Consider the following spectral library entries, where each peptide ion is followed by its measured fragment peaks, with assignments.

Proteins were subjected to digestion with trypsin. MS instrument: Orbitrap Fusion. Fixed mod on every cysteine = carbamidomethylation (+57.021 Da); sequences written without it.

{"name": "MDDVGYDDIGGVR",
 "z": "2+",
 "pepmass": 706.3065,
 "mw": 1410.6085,
 "peakList": {"158.092": [5, "y1-NH3"], "159.091": 9, "169.096": 9, "173.128": 6, "175.118": [27, "y1"], "185.091": 6, "185.164": 6, "187.107": 23, "187.143": 6, "193.097": 6, "201.086": 9, "201.122": 9, "213.086": 10, "216.096": 8, "228.134": [6, "int. IGG"], "232.073": 6, "247.075": [21, "b2"], "326.170": 10, "333.193": 9, "362.101": [71, "b3"], "388.230": [8, "y4"], "501.316": [39, "y5"], "616.334": [25, "y6"], "731.368": [29, "y7"], "840.364": 9, "869.519": 9, "894.417": [22, "y8"], "941.546": 9, "951.450": [100, "y9"], "1050.517": [13, "y10"], "1165.540": [11, "y11"]}}
Chance of being right: 90%

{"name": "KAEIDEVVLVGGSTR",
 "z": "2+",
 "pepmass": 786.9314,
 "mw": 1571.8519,
 "peakList": {"110.071": 5, "120.080": 7, "122.072": 5, "122.081": 100, "129.102": 34, "144.063": 8, "175.118": [12, "y1"], "200.138": [6, "b2"], "311.171": [7, "b3-H2O"], "329.180": [7, "b3"], "414.269": [10, "a4"], "442.262": [7, "b4"], "477.236": [25, "y5"], "576.308": [11, "y6"], "689.394": [13, "y7"], "748.875": 10, "789.448": 8, "887.534": [11, "y9"], "1016.570": [24, "y10"], "1131.589": [43, "y11"], "1373.708": [13, "y13"], "1445.757": 10}}
Chance of being right: 99%

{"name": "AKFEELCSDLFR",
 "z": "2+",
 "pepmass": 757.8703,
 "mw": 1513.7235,
 "peakList": {"157.133": 8, "159.090": 6, "175.118": [42, "y1"], "183.113": [8, "b2-NH3"], "185.090": 8, "185.128": 14, "200.139": [42, "b2"], "201.124": 7, "215.138": 11, "216.389": 6, "228.134": 7, "277.116": [11, "int. FE"], "304.163": 10, "329.191": 9, "347.206": [12, "b3"], "406.159": [10, "int. FEE"], "435.272": [32, "y3"], "486.276": 10, "637.333": [12, "y5"], "746.637": 21, "760.050": 10, "797.361": [40, "y6"], "910.447": [43, "y7"], "1039.490": [53, "y8"], "1115.543": 14, "1168.530": [67, "y9"], "1216.582": 16, "1315.593": [100, "y10"], "1329.687": 63, "1393.674": 32}}
Chance of being right: 99%